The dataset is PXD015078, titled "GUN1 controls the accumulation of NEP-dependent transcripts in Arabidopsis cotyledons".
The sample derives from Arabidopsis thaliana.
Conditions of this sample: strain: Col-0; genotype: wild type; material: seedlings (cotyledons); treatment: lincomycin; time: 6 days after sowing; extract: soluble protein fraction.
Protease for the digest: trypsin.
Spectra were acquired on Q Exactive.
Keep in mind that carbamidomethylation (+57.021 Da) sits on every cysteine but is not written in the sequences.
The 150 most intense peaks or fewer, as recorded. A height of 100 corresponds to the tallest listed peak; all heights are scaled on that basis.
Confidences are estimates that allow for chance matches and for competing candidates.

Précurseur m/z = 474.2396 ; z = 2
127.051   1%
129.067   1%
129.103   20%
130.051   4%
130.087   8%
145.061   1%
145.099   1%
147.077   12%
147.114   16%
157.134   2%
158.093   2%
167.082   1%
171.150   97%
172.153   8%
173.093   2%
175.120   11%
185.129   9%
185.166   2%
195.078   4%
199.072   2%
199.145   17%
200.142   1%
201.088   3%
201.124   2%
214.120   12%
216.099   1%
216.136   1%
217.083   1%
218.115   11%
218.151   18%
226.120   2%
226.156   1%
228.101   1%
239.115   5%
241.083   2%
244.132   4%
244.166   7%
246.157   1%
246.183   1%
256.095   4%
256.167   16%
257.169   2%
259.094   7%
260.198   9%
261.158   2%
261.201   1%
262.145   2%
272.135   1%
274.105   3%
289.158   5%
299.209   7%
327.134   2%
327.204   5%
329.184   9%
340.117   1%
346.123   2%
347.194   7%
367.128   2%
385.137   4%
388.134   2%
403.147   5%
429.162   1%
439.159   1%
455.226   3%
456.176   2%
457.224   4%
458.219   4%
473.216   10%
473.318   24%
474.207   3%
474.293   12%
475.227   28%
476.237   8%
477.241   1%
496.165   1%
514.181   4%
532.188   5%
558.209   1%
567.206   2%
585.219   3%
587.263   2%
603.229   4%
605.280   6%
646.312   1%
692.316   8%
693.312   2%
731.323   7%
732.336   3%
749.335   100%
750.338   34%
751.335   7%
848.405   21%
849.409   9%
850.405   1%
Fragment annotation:
147.114 → y1 +K
218.151 → y2 +A
347.194 → y3 +E
476.237 → y4 +E
605.280 → y5 +E
692.316 → y6 +S
749.335 → y7 +G
848.405 → y8 +V
199.145 → b2 +VV
256.167 → b3 +G
129.103 → y1-H2O
130.087 → y1-NH3
200.142 → y2-H2O
201.124 → y2-NH3
329.184 → y3-H2O
731.323 → y7-H2O
171.150 → a2
127.051 → int. GS-H2O
145.061 → int. GS
173.093 → int. EA-CO
199.072 → int. SE-H2O
201.088 → int. EA
217.083 → int. SE
226.120 → int. VGS-H2O
241.083 → int. EE-H2O
244.132 → int. VGS
256.095 → int. GSE-H2O
259.094 → int. EE
274.105 → int. GSE
388.134 → int. EEE
403.147 → int. GSEE
172.153 → a2 M+1
257.169 → b3 M+1
477.241 → y4 M+1
750.338 → y7 M+1
751.335 → y7 M+2
849.409 → y8 M+1
850.405 → y8 M+2
Proposed peptides:
1. VVGSEEEAK - secure
Mods: none
Elemental formula: C39H66N10O17
Calculated mass: 946.4607 Da
Intensity explained: 65%
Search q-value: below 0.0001
Source protein: Multiple organellar RNA editing factor 2, chloroplastic (MORF2, O22793)
Taxon: Arabidopsis thaliana
Observed mass: 946.465 Da
Order not shown by the fragments: none